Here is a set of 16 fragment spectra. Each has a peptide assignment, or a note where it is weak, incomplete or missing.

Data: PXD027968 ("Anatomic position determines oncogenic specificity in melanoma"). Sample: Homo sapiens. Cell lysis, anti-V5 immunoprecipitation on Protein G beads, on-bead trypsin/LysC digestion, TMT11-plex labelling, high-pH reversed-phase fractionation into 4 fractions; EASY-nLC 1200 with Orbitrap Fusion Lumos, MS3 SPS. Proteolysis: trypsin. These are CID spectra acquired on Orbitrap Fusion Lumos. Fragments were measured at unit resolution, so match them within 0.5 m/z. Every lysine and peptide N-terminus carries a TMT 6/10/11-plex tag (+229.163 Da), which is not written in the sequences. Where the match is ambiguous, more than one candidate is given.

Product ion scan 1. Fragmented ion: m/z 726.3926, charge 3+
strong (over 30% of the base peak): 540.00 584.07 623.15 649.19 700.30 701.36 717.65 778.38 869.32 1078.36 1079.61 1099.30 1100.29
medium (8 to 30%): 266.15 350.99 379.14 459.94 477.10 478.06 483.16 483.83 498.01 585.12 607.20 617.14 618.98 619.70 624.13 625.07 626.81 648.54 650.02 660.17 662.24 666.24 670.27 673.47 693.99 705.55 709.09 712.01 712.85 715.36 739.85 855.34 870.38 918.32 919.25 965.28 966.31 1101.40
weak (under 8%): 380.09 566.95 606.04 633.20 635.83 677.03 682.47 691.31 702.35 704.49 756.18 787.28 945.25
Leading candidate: TVQAAPPALPGPPGAPVNMY
Confidence: 80%
Assignments: y5 623.15, y6 693.99, y9 945.25, y11 1099.30, b5 700.30, b8 965.28, b9 1078.36, b11++ 617.14, b15++ 778.38, y5-NH3 606.04, y6-NH3 677.03, y13-H2O++ 633.20, y5 M+1 624.13, b5 M+1 701.36

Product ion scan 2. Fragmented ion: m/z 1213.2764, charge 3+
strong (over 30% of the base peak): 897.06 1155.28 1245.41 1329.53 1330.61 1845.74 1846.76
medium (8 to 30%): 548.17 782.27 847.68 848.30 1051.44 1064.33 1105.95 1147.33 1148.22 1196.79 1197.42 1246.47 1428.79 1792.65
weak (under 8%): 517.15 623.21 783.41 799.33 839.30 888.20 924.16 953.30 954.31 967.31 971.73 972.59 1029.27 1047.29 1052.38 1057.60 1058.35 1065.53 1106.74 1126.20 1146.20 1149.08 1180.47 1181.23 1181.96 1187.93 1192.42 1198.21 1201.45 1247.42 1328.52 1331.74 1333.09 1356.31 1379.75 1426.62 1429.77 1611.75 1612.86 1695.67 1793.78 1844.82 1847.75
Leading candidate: APQQQPPPQQPPPPQPPPQQPPPPPSYS(+79.97)PAR
Confidence: 70%
Next best: APQQQPPPQQPPPPQPPPQQPPPPPS(+79.97)YSPAR [15%]
Positional isomers that this scan does not fully resolve.
Assignments, assuming the first: y9 1051.44, y10 1148.22, y11 1245.41, y11++ 623.21, y15 1695.67, y15++ 848.30, y16 1792.65, y16++ 897.06, y21++ 1155.28, y26++ 1428.79, b5 782.27, b9 1201.45, b10 1329.53, b11 1426.62, b15 1845.74, b20++ 1197.42, y9-H3PO4 953.30, y11-H3PO4 1147.33, y15-H3PO4++ 799.33, y16-H3PO4++ 847.68, y21-H3PO4++ 1105.95, y26-H3PO4++ 1379.75, y29-H2O++ 1611.75, b20-H2O++ 1187.93, b5 M+1 783.41, y9 M+1 1052.38, y10 M+1 1149.08, y11 M+1 1246.47, b10 M+1 1330.61, y16 M+1 1793.78, b15 M+1 1846.76

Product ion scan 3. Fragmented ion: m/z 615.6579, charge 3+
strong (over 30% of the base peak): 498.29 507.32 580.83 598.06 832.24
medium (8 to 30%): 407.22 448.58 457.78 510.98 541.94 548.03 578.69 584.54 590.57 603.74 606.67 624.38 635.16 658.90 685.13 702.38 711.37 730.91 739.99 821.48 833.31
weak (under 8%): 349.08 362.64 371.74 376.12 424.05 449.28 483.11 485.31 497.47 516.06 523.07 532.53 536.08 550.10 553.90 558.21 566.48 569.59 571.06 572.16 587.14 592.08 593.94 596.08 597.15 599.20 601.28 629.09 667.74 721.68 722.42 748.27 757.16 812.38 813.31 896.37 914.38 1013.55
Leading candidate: ALQSLATVFSSSGYQG
Confidence: 99%
Elemental formula: C79[13C]4H130N19[15N]O27 | Calculated mass: 1843.9519 Da | Explained intensity: 61%
Assignments: y4 424.05, y5 510.98, y6 598.06, y7 685.13, y8 832.24, b6++ 407.22, b7 914.38, b7++ 457.78, b8 1013.55, b8++ 507.32, b9++ 580.83, b10++ 624.38, b11++ 667.74, b12++ 711.37, b13++ 739.99, b14++ 821.48, b7-H2O 896.37, b8-H2O++ 498.29, b11-H2O++ 658.90, b12-H2O++ 702.38, b13-H2O++ 730.91, y6 M+1 599.20, y8 M+1 833.31

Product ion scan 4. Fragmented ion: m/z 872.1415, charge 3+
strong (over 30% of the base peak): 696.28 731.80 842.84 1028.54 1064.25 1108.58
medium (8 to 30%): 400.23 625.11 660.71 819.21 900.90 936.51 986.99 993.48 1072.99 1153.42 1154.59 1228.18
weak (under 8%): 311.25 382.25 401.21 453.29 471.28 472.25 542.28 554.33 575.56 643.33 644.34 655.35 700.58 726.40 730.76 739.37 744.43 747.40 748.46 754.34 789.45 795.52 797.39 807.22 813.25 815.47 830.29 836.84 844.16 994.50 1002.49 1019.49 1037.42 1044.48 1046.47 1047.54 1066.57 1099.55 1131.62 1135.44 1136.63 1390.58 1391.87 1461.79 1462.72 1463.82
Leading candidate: AFLADPSAFVAAAPVAAATTAAPAAAA
Confidence: 90%
Elemental formula: C117[13C]4H189N28[15N]O35 | Calculated mass: 2613.4005 Da | Explained intensity: 59%
Assignments: y5 400.23, y6 471.28, y9 744.43, y10 815.47, y14 1153.42, b5 747.40, b11++ 660.71, b12++ 696.28, b13 1461.79, b13++ 731.80, b17++ 900.90, b18++ 936.51, b19++ 986.99, b20++ 1037.42, b21++ 1072.99, b22++ 1108.58, y5-H2O 382.25, y6-H2O 453.29, y9-H2O 726.40, b9-H2O 1131.62, b20-H2O++ 1028.54, b10++ or y8-H2O 625.11, y5 M+1 401.21, y6 M+1 472.25, b5 M+1 748.46

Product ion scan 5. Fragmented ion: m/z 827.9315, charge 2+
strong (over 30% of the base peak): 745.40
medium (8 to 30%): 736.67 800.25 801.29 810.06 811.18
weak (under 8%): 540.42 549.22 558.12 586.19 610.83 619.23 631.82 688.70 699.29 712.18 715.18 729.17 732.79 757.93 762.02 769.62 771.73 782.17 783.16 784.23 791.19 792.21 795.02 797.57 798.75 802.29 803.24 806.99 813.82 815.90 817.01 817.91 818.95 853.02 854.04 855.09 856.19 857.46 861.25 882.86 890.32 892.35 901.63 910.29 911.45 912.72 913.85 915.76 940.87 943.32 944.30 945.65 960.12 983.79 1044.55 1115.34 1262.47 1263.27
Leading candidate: VEGTEPTTAFNLF
Confidence: 98%
Elemental formula: C73[13C]4H116N15[15N]O24 | Calculated mass: 1653.8453 Da | Explained intensity: 34%
Assignments: b5 745.40, b7 943.32, b8 1044.55, b10 1262.47, y8-H2O 892.35, b7 M+1 944.30, b10 M+1 1263.27

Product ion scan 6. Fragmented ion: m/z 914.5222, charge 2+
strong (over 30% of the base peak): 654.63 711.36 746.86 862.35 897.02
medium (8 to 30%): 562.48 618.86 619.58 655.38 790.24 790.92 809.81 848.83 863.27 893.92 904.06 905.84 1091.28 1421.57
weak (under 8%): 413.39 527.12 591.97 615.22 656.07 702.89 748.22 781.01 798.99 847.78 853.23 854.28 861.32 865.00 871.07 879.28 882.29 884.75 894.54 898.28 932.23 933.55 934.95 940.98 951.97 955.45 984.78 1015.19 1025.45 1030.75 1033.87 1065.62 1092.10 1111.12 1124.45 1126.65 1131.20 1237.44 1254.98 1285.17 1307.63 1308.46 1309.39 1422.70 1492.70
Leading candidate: LALSPNAQVLALASGSS
Confidence: 55%
Assignments: b5 711.36, b11 1307.63, prec-H2O++ 905.84

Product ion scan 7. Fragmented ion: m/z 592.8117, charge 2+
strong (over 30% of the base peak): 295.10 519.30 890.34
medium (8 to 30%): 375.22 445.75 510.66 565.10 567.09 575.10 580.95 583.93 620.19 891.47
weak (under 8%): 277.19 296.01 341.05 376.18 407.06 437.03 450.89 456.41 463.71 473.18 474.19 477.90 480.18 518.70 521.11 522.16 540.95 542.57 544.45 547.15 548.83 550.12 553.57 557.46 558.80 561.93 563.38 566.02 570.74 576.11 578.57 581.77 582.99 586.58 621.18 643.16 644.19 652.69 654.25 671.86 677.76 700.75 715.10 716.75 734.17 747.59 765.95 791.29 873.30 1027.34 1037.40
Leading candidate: GSFVNGVFE
Confidence: 99%
Elemental formula: C52[13C]4H82N11[15N]O16 | Calculated mass: 1183.6076 Da | Explained intensity: 44%
Assignments: y2 295.10, y5 565.10, b3 521.11, b4 620.19, b6 791.29, b7 890.34, b8 1037.40, y5-H2O 547.15, b7-NH3 873.30, prec-H2O++ 583.93, y5 M+1 566.02, b4 M+1 621.18, b7 M+1 891.47

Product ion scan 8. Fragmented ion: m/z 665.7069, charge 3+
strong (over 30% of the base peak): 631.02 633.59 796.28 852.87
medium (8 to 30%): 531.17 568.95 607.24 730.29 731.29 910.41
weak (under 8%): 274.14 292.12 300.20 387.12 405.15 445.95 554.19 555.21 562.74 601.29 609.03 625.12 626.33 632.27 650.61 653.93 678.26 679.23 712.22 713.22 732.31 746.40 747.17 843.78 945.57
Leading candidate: TFTVTEKPEVIDAS
Confidence: 99%
Elemental formula: C84[13C]8H149N17[15N]2O29 | Calculated mass: 1994.0978 Da | Explained intensity: 65%
Assignments: y4 405.15, y7 730.29, b4 678.26, b7++ 633.59, b9++ 746.40, b10++ 796.28, b11++ 852.87, b12++ 910.41, y3-H2O 274.14, y7-H2O 712.22, b4 M+1 679.23, y7-H2O M+1 713.22, y7 M+1 731.29

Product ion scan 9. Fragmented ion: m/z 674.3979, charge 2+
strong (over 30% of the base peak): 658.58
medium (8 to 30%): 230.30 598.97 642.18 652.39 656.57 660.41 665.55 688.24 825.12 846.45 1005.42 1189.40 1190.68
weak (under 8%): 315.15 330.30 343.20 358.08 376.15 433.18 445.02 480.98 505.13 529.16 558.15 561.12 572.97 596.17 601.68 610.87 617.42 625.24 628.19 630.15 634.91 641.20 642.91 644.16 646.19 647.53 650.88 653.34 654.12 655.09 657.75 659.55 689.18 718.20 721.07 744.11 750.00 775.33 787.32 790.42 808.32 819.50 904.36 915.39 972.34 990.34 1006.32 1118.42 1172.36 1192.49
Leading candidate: ITEDVQGK
Confidence: 99%
Elemental formula: C53[13C]8H104N12[15N]2O19 | Calculated mass: 1346.7811 Da | Explained intensity: 26%
Assignments: y1 376.15, y2 433.18, y3 561.12, y4 660.41, y5 775.33, y6 904.36, y7 1005.42, b1 343.20, b4 688.24, b5 787.32, b6 915.39, b7 972.34, y1-H2O 358.08, a1 315.15, prec-H2O++ 665.55, b4 M+1 689.18, y7 M+1 1006.32

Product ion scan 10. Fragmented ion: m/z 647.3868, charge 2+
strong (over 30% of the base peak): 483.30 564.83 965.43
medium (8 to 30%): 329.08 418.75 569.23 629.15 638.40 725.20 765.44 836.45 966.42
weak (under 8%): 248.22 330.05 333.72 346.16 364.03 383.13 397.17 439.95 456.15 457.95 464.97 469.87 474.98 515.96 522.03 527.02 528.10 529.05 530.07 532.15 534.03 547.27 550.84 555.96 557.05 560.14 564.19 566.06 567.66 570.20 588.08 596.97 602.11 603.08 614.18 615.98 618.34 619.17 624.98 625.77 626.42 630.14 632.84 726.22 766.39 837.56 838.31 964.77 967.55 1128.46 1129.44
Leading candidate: LLLPVAEYF
Confidence: 99%
Elemental formula: C62[13C]4H101N10[15N]O15 | Calculated mass: 1292.7583 Da | Explained intensity: 41%
Assignments: y2 329.08, y3 457.95, y4 529.05, y6 725.20, b3 569.23, b5 765.44, b6 836.45, b7 965.43, b8 1128.46, prec-H2O++ 638.40, b3 M+1 570.20, y6 M+1 726.22, b5 M+1 766.39, b6 M+1 837.56, b7 M+1 966.42, b8 M+1 1129.44

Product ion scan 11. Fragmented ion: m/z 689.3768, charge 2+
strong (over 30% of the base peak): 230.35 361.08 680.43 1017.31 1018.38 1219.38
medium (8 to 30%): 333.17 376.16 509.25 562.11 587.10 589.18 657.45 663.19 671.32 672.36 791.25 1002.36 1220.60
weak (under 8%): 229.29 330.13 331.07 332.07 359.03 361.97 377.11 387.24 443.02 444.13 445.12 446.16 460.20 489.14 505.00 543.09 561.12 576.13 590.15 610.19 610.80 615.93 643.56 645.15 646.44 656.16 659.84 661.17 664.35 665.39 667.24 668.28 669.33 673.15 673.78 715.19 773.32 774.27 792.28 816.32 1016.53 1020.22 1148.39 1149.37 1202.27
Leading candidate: MPEQTGEK
Confidence: 99%
Elemental formula: C53[13C]8H102N12[15N]2O19S | Calculated mass: 1376.7375 Da | Explained intensity: 57%
Assignments: y1 376.16, y2 505.00, y3 562.11, y4 663.19, y5 791.25, y7 1017.31, y7++ 509.25, b1 361.08, b3 587.10, b4 715.19, b5 816.32, b7 1002.36, y1-NH3 359.03, y4-H2O 645.15, y5-H2O 773.32, y5-NH3 774.27, a1 333.17, prec-H2O++ 680.43, b1 M+1 361.97, y1 M+1 377.11, y4 M+1 664.35, y5 M+1 792.28, y7 M+1 1018.38

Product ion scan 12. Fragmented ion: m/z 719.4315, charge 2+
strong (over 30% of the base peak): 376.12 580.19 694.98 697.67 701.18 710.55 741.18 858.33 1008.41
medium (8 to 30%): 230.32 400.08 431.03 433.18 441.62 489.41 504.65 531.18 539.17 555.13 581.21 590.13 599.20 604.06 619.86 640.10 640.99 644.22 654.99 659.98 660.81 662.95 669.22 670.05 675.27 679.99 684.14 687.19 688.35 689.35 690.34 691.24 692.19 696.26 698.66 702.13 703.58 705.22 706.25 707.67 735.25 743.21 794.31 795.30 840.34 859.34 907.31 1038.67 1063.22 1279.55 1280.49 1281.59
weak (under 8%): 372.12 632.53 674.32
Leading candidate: GIMLVDGFK
Confidence: 99%
Elemental formula: C61[13C]8H114N12[15N]2O16S | Calculated mass: 1436.8467 Da | Explained intensity: 38%
Assignments: y1 376.12, y3 580.19, y5 794.31, y6 907.31, b2 400.08, b3 531.18, b4 644.22, b5 743.21, b6 858.33, b6-H2O 840.34, a2 372.12, prec-H2O++ 710.55, y3 M+1 581.21, y5 M+1 795.30, b6 M+1 859.34

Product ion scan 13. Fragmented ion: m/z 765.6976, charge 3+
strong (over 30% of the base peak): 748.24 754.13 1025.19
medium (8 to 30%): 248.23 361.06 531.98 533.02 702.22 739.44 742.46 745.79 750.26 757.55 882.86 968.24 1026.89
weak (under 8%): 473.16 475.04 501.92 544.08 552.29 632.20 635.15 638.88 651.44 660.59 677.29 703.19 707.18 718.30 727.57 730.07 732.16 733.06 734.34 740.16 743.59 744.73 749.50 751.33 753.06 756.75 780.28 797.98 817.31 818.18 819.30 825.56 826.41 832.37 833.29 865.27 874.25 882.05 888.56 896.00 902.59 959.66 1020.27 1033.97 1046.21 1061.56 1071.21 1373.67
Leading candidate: SVQSSNSTTENNN(+0.98)GLGNWR
Confidence: 70%
Assignments: y2 361.06, y3 475.04, y6 702.22, y7 817.31, y13++ 732.16, b5 718.30, b6 832.37, b12++ 739.44, b15++ 882.86, b17++ 968.24, y6 M+1 703.19

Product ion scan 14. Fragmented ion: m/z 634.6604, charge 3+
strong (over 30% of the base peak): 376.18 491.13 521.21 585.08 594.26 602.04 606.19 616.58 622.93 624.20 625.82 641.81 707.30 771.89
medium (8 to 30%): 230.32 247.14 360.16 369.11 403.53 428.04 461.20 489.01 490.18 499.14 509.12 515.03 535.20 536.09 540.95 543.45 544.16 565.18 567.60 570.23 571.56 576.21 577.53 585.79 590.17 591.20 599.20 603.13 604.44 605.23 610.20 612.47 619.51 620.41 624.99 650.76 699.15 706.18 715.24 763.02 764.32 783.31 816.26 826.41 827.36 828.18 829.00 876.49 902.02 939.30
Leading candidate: ATYATSDFTLLELNN
Confidence: 90%
Elemental formula: C82[13C]4H133N18[15N]O29 | Calculated mass: 1900.9621 Da | Explained intensity: 25%
Assignments: y2 247.14, y3 360.16, y5 602.04, y6 715.24, b3 565.18, b9++ 594.26, b10++ 650.76, b11++ 707.30, b12++ 771.89, b10-H2O++ 641.81, y5 M+1 603.13

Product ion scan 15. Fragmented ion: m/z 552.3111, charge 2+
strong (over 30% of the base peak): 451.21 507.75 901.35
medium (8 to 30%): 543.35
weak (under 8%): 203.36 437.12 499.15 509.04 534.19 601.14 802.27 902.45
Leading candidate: EELSNVLA
Confidence: 90%
Elemental formula: C45[13C]4H83N10[15N]O17 | Calculated mass: 1102.6073 Da | Explained intensity: 27%
Assignments: b3 601.14, b5 802.27, b6 901.35, prec-H2O++ 543.35, b6 M+1 902.45

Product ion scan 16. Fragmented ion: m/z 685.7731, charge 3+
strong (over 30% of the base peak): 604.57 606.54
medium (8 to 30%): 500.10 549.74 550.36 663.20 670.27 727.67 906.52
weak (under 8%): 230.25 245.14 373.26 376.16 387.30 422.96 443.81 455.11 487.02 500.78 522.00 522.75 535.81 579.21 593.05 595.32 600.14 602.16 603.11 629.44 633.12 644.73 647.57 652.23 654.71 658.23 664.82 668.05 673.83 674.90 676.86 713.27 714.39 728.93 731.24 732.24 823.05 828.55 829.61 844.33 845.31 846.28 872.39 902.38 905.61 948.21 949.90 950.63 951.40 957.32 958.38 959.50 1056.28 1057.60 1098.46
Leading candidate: KGEILVIIEKPE
Confidence: 99%
Elemental formula: C87[13C]12H170N17[15N]3O25 | Calculated mass: 2054.2960 Da | Explained intensity: 67%
Assignments: y3 602.16, y4 731.24, y5 844.33, y6 957.32, b3++ 387.30, b4++ 443.81, b5++ 500.10, b6++ 549.74, b7++ 606.54, b8++ 663.20, b9++ 727.67, b10++ 906.52, b10+++ 604.57, y4-H2O 713.27, y4 M+1 732.24, y5 M+1 845.31